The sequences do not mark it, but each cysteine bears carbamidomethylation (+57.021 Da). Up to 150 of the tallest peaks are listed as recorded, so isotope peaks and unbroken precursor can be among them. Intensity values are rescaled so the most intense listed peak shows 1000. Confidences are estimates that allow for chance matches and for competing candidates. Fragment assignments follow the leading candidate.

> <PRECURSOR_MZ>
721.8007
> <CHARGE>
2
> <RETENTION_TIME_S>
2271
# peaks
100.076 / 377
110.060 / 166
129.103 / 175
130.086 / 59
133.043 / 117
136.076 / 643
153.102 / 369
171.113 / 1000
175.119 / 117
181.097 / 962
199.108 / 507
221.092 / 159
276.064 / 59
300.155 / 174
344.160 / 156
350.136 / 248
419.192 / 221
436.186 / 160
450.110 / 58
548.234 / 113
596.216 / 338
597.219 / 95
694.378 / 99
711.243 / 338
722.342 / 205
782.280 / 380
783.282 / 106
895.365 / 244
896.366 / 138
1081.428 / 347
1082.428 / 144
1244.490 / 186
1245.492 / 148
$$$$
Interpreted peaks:
y3: 436.186
y4: 596.216
y5: 711.243
y6: 782.280
y7: 895.365
y9: 1081.428
y10: 1244.490
b2: 199.108
b4: 419.192
b5: 548.234
y1-18: 129.103
y1-17: 130.086
b2-18: 181.097
b3-18: 344.160
a2: 171.113
internal YG: 221.092
internal DC: 276.064
internal GEL: 300.155
internal YGE: 350.136
internal CCE: 450.110
imm C(cam): 133.043
imm Y: 136.076
y4 iso1: 597.219
y6 iso1: 783.282
y7 iso1: 896.366
y9 iso1: 1082.428
y10 iso1: 1245.492
Call: [+26.0157]-ATYGELADCCEK, probability 85%
Theoretical neutral mass: 1441.5854 Da
Precursor mass error: +1.0 ppm
Intensity explained: 85%
Protein: Albumin (ALB, P35747)
Residues: 106-117
Measured neutral mass: 1441.587 Da

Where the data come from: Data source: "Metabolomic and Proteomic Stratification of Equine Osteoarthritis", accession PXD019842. Sampled organism(s): Equus caballus. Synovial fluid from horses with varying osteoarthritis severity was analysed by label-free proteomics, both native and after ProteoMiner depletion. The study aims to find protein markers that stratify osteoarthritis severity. Sample details: material: synovial fluid; extract: ProteoMiner depleted. The protease here was trypsin. Acquisition was done on Q Exactive.